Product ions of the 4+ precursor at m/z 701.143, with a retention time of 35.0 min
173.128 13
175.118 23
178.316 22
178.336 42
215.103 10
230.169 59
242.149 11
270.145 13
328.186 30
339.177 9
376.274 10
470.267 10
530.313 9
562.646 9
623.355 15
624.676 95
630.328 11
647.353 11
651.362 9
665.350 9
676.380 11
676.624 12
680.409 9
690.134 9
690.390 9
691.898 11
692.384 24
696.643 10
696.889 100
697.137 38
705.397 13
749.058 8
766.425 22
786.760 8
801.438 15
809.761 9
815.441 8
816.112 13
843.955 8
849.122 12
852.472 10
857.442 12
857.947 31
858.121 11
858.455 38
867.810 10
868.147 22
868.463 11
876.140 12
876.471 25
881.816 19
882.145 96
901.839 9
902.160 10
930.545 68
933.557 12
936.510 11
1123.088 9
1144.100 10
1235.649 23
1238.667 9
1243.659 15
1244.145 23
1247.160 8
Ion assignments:
376.274  y1 +K(tmt)
665.350  y3 +C(cam)E
696.889  y7^2
562.646  y9^3 +HR
936.510  y10^2 +W
624.676  y10^3
867.810  y15^3
676.380  y16^4 +T
930.545  b7
705.397  b10^2 +WHR
766.425  b15^3
270.145  b3-18
173.128  a2
696.643  precursor-18^4
530.313  GK(tmt)D internal
230.169  intact tag
868.147  y15^3 isotope
Putative IDs: {"VTSLGK(tmt)DWHRPC(cam)LK(tmt)C(cam)EK(tmt)": "75%", "something unlisted": "25%"}
Precursor neutral mass: 2800.543 Da

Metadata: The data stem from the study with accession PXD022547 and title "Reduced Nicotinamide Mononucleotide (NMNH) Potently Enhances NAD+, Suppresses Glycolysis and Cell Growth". Taxon: Homo sapiens. The study tests whether reduced nicotinamide mononucleotide (NMNH) raises NAD+ and NADH more strongly than NMN and how it affects glycolysis, the TCA cycle and cell growth. Proteomics of human cultured cells treated with NMNH or control used TMT sixplex labelling, so each run holds a mix of conditions, apparently split into HPLC fractions. Conditions of this sample: material: cultured cells. Proteins were digested with trypsin. Instrument and fragmentation method: Orbitrap Fusion Lumos, HCD.